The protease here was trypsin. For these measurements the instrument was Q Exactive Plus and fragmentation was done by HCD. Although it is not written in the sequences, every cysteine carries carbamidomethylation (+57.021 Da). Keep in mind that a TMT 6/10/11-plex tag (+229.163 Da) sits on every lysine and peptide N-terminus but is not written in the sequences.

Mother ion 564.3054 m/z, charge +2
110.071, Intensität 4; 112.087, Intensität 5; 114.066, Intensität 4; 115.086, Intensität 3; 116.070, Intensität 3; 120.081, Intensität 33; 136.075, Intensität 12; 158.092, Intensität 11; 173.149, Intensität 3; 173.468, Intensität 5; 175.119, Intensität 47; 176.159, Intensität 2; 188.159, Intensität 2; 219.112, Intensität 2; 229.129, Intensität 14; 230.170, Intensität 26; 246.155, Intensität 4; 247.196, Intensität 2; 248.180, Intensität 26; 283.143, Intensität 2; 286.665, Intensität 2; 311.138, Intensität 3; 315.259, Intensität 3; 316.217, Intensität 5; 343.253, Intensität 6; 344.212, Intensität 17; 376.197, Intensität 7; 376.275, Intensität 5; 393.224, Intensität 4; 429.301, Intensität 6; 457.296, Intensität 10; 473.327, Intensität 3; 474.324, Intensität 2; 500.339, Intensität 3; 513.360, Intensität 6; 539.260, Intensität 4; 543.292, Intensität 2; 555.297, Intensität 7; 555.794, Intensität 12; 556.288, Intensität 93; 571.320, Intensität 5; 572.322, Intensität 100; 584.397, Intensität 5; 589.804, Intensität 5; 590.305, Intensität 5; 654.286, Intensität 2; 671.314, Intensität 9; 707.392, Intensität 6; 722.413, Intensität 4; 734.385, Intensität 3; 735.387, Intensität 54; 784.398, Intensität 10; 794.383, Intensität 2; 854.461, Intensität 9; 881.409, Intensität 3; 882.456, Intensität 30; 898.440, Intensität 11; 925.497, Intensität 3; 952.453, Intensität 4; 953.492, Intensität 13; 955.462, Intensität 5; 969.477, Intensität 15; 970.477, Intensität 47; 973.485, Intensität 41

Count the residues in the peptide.
7 residues.

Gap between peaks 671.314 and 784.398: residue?
The two peaks differ by 113.084; this matches leucine or isoleucine (L/I), residue mass 113.084.

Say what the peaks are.
175.12,y1
246.16,y2
393.22,y3
556.29,y4
671.31,y5
784.40,y6
344.21,b1
457.30,b2
572.32,b3
735.39,b4
882.46,b5
953.49,b6
158.09,y1-NH3
229.13,y2-NH3
376.20,y3-NH3
539.26,y4-NH3
654.29,y5-NH3
316.22,a1
429.30,a2
707.39,a4
854.46,a5
925.50,a6
555.30,precursor-H2O++
555.79,precursor-NH3++
219.11,FA internal
283.14,YF-CO internal
311.14,YF internal
112.09,imm R-NH3
120.08,imm F
136.08,imm Y
230.17,whole tag

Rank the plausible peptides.
NIDYFAR (prob. 99%)

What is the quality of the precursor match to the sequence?
Taking 564.3060 as the calculated m/z, the error equals -1.0 ppm.

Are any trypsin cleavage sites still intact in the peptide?
Missed cleavages: none.

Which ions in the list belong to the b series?
b1, b2, b3, b4, b5 and b6.

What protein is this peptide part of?
Aspartate aminotransferase (CTHT_0031520, G0S4M3, Chaetomium thermophilum), residues 435 to 441.